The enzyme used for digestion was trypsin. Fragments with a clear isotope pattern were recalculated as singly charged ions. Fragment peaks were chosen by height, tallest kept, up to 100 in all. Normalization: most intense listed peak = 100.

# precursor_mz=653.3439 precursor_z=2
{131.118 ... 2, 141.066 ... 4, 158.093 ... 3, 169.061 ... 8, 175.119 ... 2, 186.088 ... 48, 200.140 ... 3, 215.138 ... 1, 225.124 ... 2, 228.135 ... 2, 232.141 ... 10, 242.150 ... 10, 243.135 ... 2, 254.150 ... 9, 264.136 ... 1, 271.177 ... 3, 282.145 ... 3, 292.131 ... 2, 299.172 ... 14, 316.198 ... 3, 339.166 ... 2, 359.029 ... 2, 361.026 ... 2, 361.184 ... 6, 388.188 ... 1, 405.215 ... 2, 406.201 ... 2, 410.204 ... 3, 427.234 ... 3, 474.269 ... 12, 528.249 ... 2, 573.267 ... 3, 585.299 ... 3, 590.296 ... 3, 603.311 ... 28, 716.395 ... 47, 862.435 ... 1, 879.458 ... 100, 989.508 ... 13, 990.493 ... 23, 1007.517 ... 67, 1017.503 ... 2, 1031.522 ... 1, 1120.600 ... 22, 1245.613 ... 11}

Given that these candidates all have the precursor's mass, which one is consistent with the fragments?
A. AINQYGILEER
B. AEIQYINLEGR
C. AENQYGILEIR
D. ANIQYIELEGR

D = ANIQYIELEGR.

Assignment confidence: 99%
Fragment annotation: a2 158.093, b2-NH3 169.061, y1 175.119, b2 186.088, int(NI-CO) 200.140, int(IE-CO) 215.138, int(IE-H2O) 225.124, int(NI) 228.135, y2 232.141, int(IQ) 242.150, int(IE) 243.135, int(QY-CO) 264.136, a3 271.177, b3-NH3 282.145, int(QY) 292.131, b3 299.172, y3 361.184, int(YIE-H2O) 388.188, int(IQY) 405.215, int(YIE) 406.201, b4-NH3 410.204, b4 427.234, y4 474.269, b5-NH3 573.267, y5-H2O 585.299, b5 590.296, y5 603.311, y6 716.395, y7-NH3 862.435, y7 879.458, y8-H2O 989.508, y8-NH3 990.493, y8 1007.517, y9 1120.600